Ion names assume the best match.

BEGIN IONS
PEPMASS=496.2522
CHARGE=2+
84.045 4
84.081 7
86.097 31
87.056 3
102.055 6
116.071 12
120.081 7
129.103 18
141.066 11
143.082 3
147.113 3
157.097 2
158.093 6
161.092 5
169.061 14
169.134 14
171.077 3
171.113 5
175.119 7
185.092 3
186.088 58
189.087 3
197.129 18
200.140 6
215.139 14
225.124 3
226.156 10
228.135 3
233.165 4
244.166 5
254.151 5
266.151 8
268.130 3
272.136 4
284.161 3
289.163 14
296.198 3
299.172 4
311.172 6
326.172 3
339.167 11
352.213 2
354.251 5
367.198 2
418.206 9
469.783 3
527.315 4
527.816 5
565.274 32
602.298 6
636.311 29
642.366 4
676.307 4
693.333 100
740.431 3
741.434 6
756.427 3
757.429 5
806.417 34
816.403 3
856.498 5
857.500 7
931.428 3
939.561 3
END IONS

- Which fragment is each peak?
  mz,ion
86.097,immonium L/I
87.056,immonium N
120.081,immonium F
158.093,a2
169.061,b2-NH3
171.113,LG internal
175.119,y1
186.088,b2
200.140,NL-CO internal
228.135,NL internal
272.136,y2-NH3
289.163,y2
299.172,b3
339.167,b4-NH3
418.206,y3
565.274,y4
636.311,y5
676.307,y6-NH3
693.333,y6
806.417,y7

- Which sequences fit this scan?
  {"ANLGAFQ[Deamidated]NR": "fairly confident"}